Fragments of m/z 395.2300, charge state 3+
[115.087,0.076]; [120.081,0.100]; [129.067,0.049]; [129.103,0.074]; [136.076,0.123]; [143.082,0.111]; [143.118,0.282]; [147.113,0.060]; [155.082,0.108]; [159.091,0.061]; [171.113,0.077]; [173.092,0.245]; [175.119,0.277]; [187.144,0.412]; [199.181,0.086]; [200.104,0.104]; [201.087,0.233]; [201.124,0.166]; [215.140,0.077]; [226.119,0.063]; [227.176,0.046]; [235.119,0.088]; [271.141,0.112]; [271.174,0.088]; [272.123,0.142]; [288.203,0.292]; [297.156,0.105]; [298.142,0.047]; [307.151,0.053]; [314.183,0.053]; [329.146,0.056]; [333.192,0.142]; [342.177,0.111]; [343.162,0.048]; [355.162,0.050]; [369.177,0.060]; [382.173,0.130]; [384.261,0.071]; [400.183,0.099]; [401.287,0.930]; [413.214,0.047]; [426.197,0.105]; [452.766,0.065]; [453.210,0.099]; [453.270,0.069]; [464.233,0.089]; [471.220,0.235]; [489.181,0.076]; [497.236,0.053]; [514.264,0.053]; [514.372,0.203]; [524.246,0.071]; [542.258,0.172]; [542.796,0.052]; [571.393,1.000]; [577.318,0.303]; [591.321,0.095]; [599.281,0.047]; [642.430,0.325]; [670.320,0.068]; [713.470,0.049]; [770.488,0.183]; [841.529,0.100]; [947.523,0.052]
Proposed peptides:
1. AEAAAGAAGILLR, 99%
Modifications: none
Formula: C51H90N16O16
Theoretical neutral mass: 1182.6721 Da
Error: -3.3 ppm
Explained intensity: 64%
Protein match: Homologous-pairing protein 2 homolog (PSMC3IP, Q9P2W1)
Species: Homo sapiens
Precursor neutral mass: 1182.668 Da
Annotated peaks: internal AA-CO (115.087), internal AG (129.067), internal AA (143.082), internal GI-CO (143.118), internal GI (171.113), a2 (173.092), y1 (175.119), internal IL-CO (199.181), internal AAG (200.104), b2 (201.087), internal IL (227.176), internal AAAG (271.141), y2-NH3 (271.174), b3 (272.123), y2 (288.203), b4 (343.162), y3-NH3 (384.261), y3 (401.287), b6-H2O (453.210), b6 (471.220), a7 (514.264), y4 (514.372), b7-H2O (524.246), b7 (542.258), y5 (571.393), y6 (642.430), b9 (670.320), y7 (713.470), y8 (770.488), y9 (841.529)

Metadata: The sample under study is from Homo sapiens. Digestion of the proteins employed trypsin. MS/MS fragmentation: HCD.